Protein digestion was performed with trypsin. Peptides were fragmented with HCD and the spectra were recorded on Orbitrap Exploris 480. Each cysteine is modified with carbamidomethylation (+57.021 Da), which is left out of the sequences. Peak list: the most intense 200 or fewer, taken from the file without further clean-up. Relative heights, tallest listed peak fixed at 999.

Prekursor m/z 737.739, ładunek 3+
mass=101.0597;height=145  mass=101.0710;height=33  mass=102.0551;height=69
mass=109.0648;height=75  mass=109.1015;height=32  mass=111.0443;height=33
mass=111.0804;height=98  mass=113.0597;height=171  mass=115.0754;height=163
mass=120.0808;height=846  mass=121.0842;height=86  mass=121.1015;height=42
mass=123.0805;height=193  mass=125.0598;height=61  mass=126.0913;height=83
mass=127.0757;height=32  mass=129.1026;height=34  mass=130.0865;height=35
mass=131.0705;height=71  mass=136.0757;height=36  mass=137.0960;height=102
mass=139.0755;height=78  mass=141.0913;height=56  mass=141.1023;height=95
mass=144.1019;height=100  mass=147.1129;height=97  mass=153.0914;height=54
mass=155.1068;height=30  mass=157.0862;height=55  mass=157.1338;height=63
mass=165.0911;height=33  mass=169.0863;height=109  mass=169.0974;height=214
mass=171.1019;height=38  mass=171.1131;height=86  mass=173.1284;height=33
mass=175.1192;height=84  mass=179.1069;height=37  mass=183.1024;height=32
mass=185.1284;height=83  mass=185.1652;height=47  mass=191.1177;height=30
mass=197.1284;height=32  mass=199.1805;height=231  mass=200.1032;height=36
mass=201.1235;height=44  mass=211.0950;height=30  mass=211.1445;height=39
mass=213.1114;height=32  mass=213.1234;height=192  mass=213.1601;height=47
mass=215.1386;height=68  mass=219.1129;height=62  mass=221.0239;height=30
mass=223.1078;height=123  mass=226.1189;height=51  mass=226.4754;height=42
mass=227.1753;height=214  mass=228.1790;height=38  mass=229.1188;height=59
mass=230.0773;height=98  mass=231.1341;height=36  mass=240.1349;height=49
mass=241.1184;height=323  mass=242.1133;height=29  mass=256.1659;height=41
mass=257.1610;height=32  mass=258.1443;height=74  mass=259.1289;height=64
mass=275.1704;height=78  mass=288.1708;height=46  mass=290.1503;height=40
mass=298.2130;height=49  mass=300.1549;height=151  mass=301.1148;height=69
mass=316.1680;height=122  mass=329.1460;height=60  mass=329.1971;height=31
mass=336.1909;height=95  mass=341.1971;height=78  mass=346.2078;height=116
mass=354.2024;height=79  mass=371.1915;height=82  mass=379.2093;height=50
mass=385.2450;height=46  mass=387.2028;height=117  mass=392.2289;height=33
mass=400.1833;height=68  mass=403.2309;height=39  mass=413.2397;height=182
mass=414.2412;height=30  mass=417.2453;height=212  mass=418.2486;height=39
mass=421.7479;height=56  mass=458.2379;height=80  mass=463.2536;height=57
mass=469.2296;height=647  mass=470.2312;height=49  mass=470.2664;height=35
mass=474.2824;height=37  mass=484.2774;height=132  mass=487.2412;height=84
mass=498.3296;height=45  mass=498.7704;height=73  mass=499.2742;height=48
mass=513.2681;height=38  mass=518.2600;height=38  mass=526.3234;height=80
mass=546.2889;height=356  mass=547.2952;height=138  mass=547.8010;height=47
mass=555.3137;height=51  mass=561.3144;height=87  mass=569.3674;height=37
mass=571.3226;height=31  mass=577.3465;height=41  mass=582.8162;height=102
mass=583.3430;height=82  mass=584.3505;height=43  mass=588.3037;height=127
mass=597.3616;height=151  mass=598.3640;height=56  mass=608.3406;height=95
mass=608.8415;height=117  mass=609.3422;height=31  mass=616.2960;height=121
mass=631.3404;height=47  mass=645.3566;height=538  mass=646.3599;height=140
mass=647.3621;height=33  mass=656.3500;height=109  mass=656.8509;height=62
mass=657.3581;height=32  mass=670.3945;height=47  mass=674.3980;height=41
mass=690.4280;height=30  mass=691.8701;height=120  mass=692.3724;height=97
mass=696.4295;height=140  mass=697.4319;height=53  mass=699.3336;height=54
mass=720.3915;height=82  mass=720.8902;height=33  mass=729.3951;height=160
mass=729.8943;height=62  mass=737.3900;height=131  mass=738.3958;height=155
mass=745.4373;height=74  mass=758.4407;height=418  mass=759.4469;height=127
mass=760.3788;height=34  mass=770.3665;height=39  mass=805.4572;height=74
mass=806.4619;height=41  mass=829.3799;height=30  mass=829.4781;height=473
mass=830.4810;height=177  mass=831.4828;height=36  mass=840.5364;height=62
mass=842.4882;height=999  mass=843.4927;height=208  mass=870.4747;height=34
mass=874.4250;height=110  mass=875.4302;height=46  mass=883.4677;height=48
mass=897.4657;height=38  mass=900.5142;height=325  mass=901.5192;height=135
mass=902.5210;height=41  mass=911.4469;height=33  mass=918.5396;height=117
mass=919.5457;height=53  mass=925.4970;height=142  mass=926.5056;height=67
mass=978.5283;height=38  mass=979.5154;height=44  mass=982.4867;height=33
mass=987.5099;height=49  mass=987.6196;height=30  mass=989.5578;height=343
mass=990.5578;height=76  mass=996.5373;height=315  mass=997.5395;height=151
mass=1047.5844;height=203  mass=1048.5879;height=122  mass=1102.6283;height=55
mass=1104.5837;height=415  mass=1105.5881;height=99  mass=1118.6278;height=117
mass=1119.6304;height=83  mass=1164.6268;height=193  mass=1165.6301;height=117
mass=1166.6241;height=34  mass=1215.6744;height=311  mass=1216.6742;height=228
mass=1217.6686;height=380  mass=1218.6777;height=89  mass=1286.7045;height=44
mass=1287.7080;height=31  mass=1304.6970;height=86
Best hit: ILADLAVNDAPAFAALVEAAQK - near certain
Modifications: none
Formula: C100H163N25O31
Calculated monoisotopic mass: 2210.1947 Da
Source protein: Large ribosomal subunit protein bL20 (rplT, A0A2A2UGN6)
Position in protein: 94-115
Measured neutral mass: 2210.195 Da
Residues the ladder does not order: N8-D9
Assigned peaks:
* 101.0710 = Q immonium
* 102.0551 = E immonium
* 120.0808 = F immonium
* 121.0842 = F immonium M+1
* 129.1026 = y1-H2O+
* 130.0865 = y1-NH3+
* 147.1129 = y1+
* 199.1805 = a2+
* 227.1753 = b2+
* 228.1790 = b2+ M+1
* 240.1349 = internal-APA
* 256.1659 = internal-AAL
* 257.1610 = y2-H2O+
* 258.1443 = y2-NH3+
* 275.1704 = y2+
* 290.1503 = internal-AFA
* 298.2130 = b3+
* 300.1549 = internal-LAD
* 301.1148 = internal-NDA
* 316.1680 = internal-PAF
* 329.1460 = internal-VND
* 346.2078 = y3+
* 371.1915 = internal-ADLA
* 385.2450 = a4+
* 387.2028 = internal-APAF
* 400.1833 = internal-AVND
* 403.2309 = internal-FAAL
* 413.2397 = b4+
* 414.2412 = b4+ M+1
* 417.2453 = y4+
* 418.2486 = y4+ M+1
* 458.2379 = internal-PAFAA
* 498.3296 = a5+
* 526.3234 = b5+
* 546.2889 = y5+
* 547.2952 = y5+ M+1
* 569.3674 = a6+
* 571.3226 = internal-PAFAAL
* 597.3616 = b6+
* 598.3640 = b6+ M+1
* 608.3406 = y12++
* 608.8415 = y12++ M+1
* 609.3422 = y12++ M+2
* 645.3566 = y6+
* 646.3599 = y6+ M+1
* 647.3621 = y6+ M+2
* 696.4295 = b7+
* 697.4319 = b7+ M+1
* 758.4407 = y7+
* 759.4469 = y7+ M+1
* 829.4781 = y8+
* 830.4810 = y8+ M+1
* 831.4828 = y8+ M+2
* 900.5142 = y9+
* 901.5192 = y9+ M+1
* 902.5210 = y9+ M+2
* 925.4970 = b9+
* 926.5056 = b9+ M+1
* 978.5283 = b10-H2O+
* 979.5154 = b10-NH3+
* 996.5373 = b10+
* 997.5395 = b10+ M+1
* 1047.5844 = y10+
* 1048.5879 = y10+ M+1
* 1118.6278 = y11+
* 1119.6304 = y11+ M+1
* 1164.6268 = b12+
* 1165.6301 = b12+ M+1
* 1166.6241 = b12+ M+2
* 1215.6744 = y12+
* 1216.6742 = y12+ M+1
* 1286.7045 = y13+
* 1287.7080 = y13+ M+1